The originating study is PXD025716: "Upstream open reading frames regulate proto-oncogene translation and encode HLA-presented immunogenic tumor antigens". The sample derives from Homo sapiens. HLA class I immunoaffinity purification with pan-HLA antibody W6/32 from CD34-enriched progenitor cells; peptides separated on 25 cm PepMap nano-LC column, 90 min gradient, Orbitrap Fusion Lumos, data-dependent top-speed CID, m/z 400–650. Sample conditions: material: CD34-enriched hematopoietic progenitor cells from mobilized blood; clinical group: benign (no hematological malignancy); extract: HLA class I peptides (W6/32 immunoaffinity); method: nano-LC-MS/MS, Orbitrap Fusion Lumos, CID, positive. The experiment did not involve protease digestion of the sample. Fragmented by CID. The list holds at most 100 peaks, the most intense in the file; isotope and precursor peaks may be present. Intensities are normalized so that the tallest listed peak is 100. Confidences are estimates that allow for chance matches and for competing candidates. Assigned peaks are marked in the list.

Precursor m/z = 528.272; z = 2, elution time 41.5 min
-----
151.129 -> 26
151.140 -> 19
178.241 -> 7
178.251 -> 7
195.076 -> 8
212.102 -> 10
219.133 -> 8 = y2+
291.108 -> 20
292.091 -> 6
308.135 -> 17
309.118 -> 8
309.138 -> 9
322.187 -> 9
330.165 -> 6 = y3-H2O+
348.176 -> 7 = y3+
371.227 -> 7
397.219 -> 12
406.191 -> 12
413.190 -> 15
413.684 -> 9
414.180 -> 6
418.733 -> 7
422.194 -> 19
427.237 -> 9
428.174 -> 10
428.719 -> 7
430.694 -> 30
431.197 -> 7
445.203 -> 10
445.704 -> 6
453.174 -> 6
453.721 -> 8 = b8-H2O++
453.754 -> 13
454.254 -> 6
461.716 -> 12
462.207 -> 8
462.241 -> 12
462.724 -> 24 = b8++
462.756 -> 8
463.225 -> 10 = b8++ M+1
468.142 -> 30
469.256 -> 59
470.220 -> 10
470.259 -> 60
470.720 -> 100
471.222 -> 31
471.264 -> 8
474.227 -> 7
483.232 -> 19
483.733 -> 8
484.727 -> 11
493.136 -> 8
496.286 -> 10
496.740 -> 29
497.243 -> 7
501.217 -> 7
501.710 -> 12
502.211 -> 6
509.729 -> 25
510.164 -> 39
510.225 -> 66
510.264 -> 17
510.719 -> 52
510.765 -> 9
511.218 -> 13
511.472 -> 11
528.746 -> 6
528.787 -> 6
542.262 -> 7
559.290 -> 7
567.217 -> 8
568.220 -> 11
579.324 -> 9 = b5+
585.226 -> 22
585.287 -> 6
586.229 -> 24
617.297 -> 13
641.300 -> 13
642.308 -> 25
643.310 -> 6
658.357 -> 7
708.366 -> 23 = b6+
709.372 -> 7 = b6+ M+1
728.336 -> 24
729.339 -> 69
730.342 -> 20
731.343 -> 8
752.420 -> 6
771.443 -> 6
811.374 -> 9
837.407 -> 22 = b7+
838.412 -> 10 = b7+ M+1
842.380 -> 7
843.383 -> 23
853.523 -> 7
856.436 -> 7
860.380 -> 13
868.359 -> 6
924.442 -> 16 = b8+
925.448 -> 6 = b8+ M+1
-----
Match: HQVTLEESL
ID confidence: 0.90
Modified residues: none; Calculated mass: 1054.5295 Da; Bond coverage: 4 of 8; Measured neutral mass: 1054.529 Da